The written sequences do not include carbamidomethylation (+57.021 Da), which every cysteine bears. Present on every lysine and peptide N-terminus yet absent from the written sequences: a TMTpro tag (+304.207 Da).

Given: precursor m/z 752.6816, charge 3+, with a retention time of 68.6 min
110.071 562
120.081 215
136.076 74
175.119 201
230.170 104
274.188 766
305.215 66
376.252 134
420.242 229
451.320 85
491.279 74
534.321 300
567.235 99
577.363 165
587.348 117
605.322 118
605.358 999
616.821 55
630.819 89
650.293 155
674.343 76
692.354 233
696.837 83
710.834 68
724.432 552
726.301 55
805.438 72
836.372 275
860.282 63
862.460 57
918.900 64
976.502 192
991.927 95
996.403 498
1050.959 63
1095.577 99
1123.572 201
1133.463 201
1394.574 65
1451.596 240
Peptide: N[+0.9840]ANSLGGGFHCWTCDVR 99%
Modifications: deamidation on N1
Formula: C89[13C]7H143N27[15N]2O30S2
Mass error: +2.5 ppm
Bond coverage: 13 of 16
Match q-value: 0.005
Organism: Mus musculus
Residues the ladder does not order: T13-D15
What each peak is: imm H = 110.071; imm F = 120.081; y1+ = 175.119; y2+ = 274.188; intact tag = 305.215; b1+ = 420.242; b2+ = 491.279; y8++ = 567.235; b3+ = 605.322; b10++ = 630.819; y5+ = 650.293; b4-H2O+ = 674.343; b4+ = 692.354; b11++ = 710.834; y12++ = 726.301; b5+ = 805.438; y6+ = 836.372; b6+ = 862.460; y16++ = 918.900; b8+ = 976.502; b15++ = 991.927; y7+ = 996.403; a9+ = 1095.577; b9+ = 1123.572; y8+ = 1133.463; y11+ = 1394.574; y12+ = 1451.596

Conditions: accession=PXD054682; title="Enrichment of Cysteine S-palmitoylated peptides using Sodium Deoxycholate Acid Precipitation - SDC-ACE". Species in the dataset: Acyrthosiphon pisum and Mus musculus. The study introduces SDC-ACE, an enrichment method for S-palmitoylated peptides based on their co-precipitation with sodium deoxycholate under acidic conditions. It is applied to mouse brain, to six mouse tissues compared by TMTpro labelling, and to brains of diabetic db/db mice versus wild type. Experimental condition: material: tissue membrane protein fraction (pooled TMT mix of six tissues); tmt channels: kidney, heart, brain, liver, brown adipose tissue, white adipose tissue (2 replicates each), tissue mixture; extract: SDC-ACE enriched de-palmitoylated peptides; method: TMTpro labelling, high pH RP fractionation, Orbitrap Exploris 480, HCD; fraction: high pH fraction 04. Peptides were generated by digestion with trypsin. Precursors were fragmented using HCD.